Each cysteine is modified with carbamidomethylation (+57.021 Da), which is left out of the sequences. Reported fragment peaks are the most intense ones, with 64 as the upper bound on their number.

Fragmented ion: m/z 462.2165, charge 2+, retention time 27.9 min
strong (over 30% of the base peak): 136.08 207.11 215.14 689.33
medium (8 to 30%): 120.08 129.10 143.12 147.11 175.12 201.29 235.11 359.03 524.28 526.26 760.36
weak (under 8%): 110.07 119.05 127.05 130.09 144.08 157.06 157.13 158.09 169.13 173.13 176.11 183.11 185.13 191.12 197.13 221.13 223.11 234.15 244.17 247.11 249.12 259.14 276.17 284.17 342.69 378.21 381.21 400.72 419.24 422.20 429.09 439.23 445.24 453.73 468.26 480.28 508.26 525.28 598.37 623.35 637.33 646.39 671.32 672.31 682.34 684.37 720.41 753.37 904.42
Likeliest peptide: YAYSYTR - confident, 99%
Elemental formula: C43H58N10O13; Calculated mass: 922.4185 Da; Error: -0.0 ppm; Observed mass: 922.418 Da
Marked peaks: 175.12 (y1) | 276.17 (y2) | 439.23 (y3) | 526.26 (y4) | 689.33 (y5) | 760.36 (y6) | 235.11 (b2) | 158.09 (y1-NH3) | 259.14 (y2-NH3) | 422.20 (y3-NH3) | 508.26 (y4-H2O) | 671.32 (y5-H2O) | 207.11 (a2) | 136.08 (imm. Y)

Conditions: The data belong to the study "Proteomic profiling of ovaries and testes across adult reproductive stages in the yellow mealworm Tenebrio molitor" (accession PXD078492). Organism: Tenebrio molitor. Digest: trypsin. Recorded with HCD fragmentation (instrument: Q Exactive HF).